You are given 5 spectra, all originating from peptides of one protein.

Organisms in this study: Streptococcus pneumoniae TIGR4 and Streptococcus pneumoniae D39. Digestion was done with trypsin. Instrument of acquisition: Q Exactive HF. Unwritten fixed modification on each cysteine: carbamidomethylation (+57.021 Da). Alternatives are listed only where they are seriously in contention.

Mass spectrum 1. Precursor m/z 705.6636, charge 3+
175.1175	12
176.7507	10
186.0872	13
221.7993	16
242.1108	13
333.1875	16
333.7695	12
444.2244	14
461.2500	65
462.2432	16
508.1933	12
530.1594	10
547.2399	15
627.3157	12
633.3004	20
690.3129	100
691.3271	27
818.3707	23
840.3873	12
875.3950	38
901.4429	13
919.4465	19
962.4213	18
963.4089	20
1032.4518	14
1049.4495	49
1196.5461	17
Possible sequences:
1. DKGYTPGSLFSSGQGGDQGTR | 99%
Assigned peaks:
* 175.1175 = y1
* 333.1875 = y3
* 461.2500 = y4
* 633.3004 = y6
* 690.3129 = y7
* 818.3707 = y8
* 875.3950 = y9
* 962.4213 = y10
* 1049.4495 = y11
* 1196.5461 = y12
* 919.4465 = b9
* 444.2244 = y4-NH3
* 547.2399 = b5-H2O
* 901.4429 = b9-H2O
* 186.0872 = GQ internal
* 242.1108 = PGS internal

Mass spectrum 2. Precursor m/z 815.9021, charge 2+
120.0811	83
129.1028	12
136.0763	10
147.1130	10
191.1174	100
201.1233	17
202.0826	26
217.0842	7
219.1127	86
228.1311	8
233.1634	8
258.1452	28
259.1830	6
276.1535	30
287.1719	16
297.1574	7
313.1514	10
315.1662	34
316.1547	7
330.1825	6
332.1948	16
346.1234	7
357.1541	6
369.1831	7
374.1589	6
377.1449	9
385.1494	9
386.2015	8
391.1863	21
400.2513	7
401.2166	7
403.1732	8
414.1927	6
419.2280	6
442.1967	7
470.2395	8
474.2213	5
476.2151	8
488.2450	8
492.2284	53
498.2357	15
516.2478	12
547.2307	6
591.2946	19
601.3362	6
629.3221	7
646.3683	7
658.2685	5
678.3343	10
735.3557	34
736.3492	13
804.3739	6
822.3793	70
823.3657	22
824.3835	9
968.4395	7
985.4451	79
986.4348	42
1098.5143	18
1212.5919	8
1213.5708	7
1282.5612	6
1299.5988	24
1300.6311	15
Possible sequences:
1. AFISNLYSGSVTDEK | 99%
Assigned peaks:
* 147.1130 = y1
* 276.1535 = y2
* 391.1863 = y3
* 492.2284 = y4
* 591.2946 = y5
* 678.3343 = y6
* 735.3557 = y7
* 822.3793 = y8
* 985.4451 = y9
* 1098.5143 = y10
* 1212.5919 = y11
* 1299.5988 = y12
* 219.1127 = b2
* 332.1948 = b3
* 419.2280 = b4
* 646.3683 = b6
* 129.1028 = y1-H2O
* 258.1452 = y2-H2O
* 374.1589 = y3-NH3
* 474.2213 = y4-H2O
* 804.3739 = y8-H2O
* 968.4395 = y9-NH3
* 1282.5612 = y12-NH3
* 401.2166 = b4-H2O
* 516.2478 = b5-NH3
* 629.3221 = b6-NH3
* 191.1174 = a2
* 201.1233 = IS internal
* 202.0826 = SN internal
* 297.1574 = ISN-H2O internal
* 315.1662 = ISN internal
* 346.1234 = TDE internal
* 120.0811 = Imm-F
* 136.0763 = Imm-Y

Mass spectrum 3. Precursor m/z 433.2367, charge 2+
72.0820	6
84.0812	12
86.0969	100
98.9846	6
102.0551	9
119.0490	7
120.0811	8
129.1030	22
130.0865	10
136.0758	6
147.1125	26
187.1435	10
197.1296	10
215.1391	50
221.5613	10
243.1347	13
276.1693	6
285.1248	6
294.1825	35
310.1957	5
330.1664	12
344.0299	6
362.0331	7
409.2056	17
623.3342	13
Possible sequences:
1. LETIDFK | 95%
Assigned peaks:
* 147.1125 = y1
* 294.1825 = y2
* 409.2056 = y3
* 623.3342 = y5
* 243.1347 = b2
* 129.1030 = y1-H2O
* 130.0865 = y1-NH3
* 276.1693 = y2-H2O
* 215.1391 = a2
* 330.1664 = TID internal
* 84.0812 = Imm-K-NH3
* 86.0969 = Imm-L/I
* 102.0551 = Imm-E
* 120.0811 = Imm-F

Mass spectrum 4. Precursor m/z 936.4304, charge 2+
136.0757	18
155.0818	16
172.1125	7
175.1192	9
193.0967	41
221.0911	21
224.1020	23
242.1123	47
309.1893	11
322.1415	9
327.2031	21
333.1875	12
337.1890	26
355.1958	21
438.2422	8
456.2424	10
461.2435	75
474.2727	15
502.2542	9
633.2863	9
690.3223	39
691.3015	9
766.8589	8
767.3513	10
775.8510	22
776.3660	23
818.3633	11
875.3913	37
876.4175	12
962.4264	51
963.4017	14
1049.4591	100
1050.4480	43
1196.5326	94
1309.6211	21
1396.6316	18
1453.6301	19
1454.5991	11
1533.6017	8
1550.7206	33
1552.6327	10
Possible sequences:
1. GYTPGSLFSSGQGGDQGTR | 99%
Assigned peaks:
* 175.1192 = y1
* 333.1875 = y3
* 461.2435 = y4
* 633.2863 = y6
* 690.3223 = y7
* 818.3633 = y8
* 875.3913 = y9
* 962.4264 = y10
* 1049.4591 = y11
* 1196.5326 = y12
* 1309.6211 = y13
* 1396.6316 = y14
* 1550.7206 = y16
* 775.8510 = y16++
* 221.0911 = b2
* 322.1415 = b3
* 766.8589 = y16-H2O++
* 767.3513 = y16-NH3++
* 193.0967 = a2
* 155.0818 = PG internal
* 224.1020 = PGS-H2O internal
* 242.1123 = PGS internal
* 355.1958 = PGSL internal
* 136.0757 = Imm-Y

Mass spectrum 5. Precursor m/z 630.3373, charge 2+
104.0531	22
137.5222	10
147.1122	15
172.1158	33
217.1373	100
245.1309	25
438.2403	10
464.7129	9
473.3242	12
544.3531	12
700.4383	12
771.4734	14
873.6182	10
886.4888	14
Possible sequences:
1. MLEDAGVANLVK | 99%
Assigned peaks:
* 147.1122 = y1
* 544.3531 = y5
* 700.4383 = y7
* 771.4734 = y8
* 886.4888 = y9
* 245.1309 = b2
* 217.1373 = a2
* 104.0531 = Imm-M

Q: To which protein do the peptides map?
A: Sugar ABC transporter, sugar-binding protein (SPD_1495, A0A0H2ZL68, Streptococcus pneumoniae).

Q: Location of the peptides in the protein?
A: LETIDFK (82-88), MLEDAGVANLVK (171-182), DKGYTPGSLFSSGQGGDQGTR (199-219), GYTPGSLFSSGQGGDQGTR (201-219), AFISNLYSGSVTDEK (220-234).

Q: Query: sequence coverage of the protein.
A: That is 55 of 442 residues, so 12%.